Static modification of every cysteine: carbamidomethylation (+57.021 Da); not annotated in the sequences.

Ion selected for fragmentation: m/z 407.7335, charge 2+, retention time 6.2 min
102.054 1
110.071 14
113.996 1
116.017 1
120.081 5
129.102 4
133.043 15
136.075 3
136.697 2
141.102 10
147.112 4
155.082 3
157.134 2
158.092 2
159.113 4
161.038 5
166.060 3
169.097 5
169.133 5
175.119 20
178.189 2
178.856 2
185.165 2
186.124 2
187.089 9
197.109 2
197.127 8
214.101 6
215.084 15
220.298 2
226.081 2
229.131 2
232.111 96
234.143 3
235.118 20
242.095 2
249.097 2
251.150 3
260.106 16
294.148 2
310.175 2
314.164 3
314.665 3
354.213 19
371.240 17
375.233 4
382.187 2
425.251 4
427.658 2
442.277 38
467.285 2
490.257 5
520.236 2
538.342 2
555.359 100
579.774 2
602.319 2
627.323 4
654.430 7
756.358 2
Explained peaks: y1 = 175.119, y3 = 371.240, y4 = 442.277, y5 = 555.359, y6 = 654.430, b2 = 260.106, y1-NH3 = 158.092, y3-NH3 = 354.213, y4-NH3 = 425.251, b2-H2O = 242.095, a1 = 133.043, a2 = 232.111, internal AP-CO = 141.102, internal AP = 169.097, internal PV-CO = 169.133, internal PV = 197.127
Assignment: CVIAPVR (almost certain)
Modifications: only the fixed ones | Error: -0.8 ppm | Bond coverage: 5 of 6 | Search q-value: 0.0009 | Precursor neutral mass: 813.452 Da

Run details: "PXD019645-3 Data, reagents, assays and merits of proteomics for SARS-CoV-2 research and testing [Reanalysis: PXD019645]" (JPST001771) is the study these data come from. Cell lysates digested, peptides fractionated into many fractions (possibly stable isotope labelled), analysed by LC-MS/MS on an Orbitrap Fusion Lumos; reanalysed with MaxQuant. Peptides were generated by digestion with trypsin. The measurements were made on Orbitrap Fusion Lumos.